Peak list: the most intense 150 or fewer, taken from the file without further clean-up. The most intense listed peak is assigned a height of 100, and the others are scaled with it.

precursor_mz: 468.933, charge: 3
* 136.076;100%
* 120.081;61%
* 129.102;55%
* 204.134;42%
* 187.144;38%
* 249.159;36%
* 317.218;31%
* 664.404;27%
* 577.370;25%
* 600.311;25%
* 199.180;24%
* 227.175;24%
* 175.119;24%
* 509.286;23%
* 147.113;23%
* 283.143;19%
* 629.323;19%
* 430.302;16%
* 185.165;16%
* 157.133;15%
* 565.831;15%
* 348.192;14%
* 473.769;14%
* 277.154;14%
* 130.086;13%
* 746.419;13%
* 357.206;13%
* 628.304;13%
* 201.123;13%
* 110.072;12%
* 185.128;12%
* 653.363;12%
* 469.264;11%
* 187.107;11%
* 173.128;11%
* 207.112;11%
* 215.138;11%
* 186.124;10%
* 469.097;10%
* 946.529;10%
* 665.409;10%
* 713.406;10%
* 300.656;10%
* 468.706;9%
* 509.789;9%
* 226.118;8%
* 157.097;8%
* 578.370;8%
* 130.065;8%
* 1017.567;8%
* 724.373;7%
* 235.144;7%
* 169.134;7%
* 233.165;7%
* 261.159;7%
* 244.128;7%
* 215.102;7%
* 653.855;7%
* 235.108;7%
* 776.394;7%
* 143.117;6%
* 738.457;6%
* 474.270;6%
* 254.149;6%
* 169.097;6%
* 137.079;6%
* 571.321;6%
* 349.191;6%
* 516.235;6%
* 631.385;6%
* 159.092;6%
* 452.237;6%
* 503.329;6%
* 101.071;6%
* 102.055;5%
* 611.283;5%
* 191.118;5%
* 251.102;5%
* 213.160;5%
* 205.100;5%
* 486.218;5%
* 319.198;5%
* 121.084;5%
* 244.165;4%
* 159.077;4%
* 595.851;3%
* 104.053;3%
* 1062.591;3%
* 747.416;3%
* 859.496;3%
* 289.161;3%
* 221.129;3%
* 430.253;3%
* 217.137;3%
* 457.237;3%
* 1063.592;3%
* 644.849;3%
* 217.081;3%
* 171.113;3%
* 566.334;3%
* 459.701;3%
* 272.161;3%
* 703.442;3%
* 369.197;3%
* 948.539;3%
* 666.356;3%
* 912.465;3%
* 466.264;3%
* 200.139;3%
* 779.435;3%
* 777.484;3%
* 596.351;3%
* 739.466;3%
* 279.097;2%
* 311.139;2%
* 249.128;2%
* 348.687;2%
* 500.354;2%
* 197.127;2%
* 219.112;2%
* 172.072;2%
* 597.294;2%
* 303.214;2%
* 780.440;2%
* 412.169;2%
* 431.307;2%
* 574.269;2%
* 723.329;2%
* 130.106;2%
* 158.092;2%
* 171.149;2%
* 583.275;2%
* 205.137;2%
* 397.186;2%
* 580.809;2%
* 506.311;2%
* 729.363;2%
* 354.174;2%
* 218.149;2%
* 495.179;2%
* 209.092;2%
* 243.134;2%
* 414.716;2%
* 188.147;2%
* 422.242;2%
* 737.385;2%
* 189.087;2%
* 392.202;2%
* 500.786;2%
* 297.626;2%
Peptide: VDKNGNLSFLIGK
Confidence: 0.99
Formula: C63H105N17O19 | Explained intensity: 33% | Bond coverage: 11 of 12 | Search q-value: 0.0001 | Observed mass: 1403.777 Da | Order not shown by the fragments: G5-N6
Peak identities:
- F immonium, 120.081
- F immonium M+1, 121.084
- y1-H2O, 129.102
- y1-NH3, 130.086
- y1-H2O M+1, 130.106
- y1, 147.113
- y2-H2O, 186.124
- a2, 187.107
- y2, 204.134
- y2 M+1, 205.137
- b2, 215.102
- y3, 317.218
- LSF internal, 348.192
- b8 2+, 414.716
- y4, 430.302
- y4 M+1, 431.307
- b4, 457.237
- y9-NH3 2+, 466.264
- y5, 577.370
- y5 M+1, 578.370
- y11 2+, 595.851
- y11 2+ M+1, 596.351
- a6, 600.311
- b6-NH3, 611.283
- b6, 628.304
- y12-NH3 2+, 644.849
- y12 2+, 653.363
- y6, 664.404
- y6 M+1, 665.409
- y7, 777.484
- y9, 948.539
- y10, 1062.591
- y10 M+1, 1063.592

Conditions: Proteolysis: trypsin.